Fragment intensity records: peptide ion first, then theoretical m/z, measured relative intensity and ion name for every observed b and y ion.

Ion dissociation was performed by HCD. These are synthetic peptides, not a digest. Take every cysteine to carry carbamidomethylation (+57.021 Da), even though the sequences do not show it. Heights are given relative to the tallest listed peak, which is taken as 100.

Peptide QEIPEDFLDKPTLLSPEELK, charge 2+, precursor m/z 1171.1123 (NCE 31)
(147.113,11) <y1>
(258.108,100) <b2>
(260.197,20) <y2>
(371.193,50) <b3>
(389.239,9) <y3>
(518.282,3) <y4>
(615.335,72) <y5>
(627.869,5) <y11^2>
(702.367,49) <y6>
(712.315,3) <b6>
(815.451,25) <y7>
(859.383,7) <b7>
(872.972,5) <y15^2>
(928.535,10) <y8>
(937.493,4) <y16^2>
(986.020,92) <y17^2>
(1029.583,4) <y9>
(1042.562,13) <y18^2>
(1126.635,88) <y10>
(1215.589,4) <b10>
(1254.730,33) <y11>
(1369.757,23) <y12>
(1482.841,12) <y13>
(1629.910,10) <y14>
(1744.937,5) <y15>
(1873.979,4) <y16>
(1971.032,17) <y17>

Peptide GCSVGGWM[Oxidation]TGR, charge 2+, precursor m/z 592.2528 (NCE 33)
(175.119,6) <y1>
(218.059,30) <b2>
(232.140,5) <y2>
(305.091,18) <b3>
(333.188,9) <y3>
(390.677,3) <y7^2>
(440.211,2) <y8^2>
(480.223,10) <y4>
(666.303,8) <y5>
(723.324,21) <y6>
(780.346,100) <y7>
(879.414,19) <y8>
(966.446,32) <y9>

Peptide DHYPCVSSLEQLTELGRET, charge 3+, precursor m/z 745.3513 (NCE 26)
(120.066,9) <y1>
(249.108,3) <y2>
(253.093,14) <b2>
(386.658,4) <b6^2>
(403.206,5) <y7^2>
(405.209,12) <y3>
(416.156,25) <b3>
(430.174,4) <b7^2>
(459.748,4) <y8^2>
(462.231,69) <y4>
(473.690,2) <b8^2>
(523.777,4) <y9^2>
(530.232,7) <b9^2>
(575.315,49) <y5>
(588.299,1) <y10^2>
(594.753,25) <b10^2>
(658.782,29) <b11^2>
(673.240,6) <b5>
(704.357,43) <y6>
(715.324,23) <b12^2>
(765.848,15) <b13^2>
(772.308,20) <b6>
(805.405,100) <y7>
(830.370,6) <b14^2>
(859.340,9) <b7>
(886.912,3) <b15^2>
(909.949,2) <y16^2>
(918.489,32) <y8>
(946.372,14) <b8>
(991.480,2) <y17^2>
(993.473,17) <b17^2>
(1046.548,15) <y9>
(1057.994,10) <b18^2>
(1059.456,15) <b9>
(1175.590,6) <y10>
(1188.499,15) <b10>
(1316.558,9) <b11>
(1429.642,2) <b12>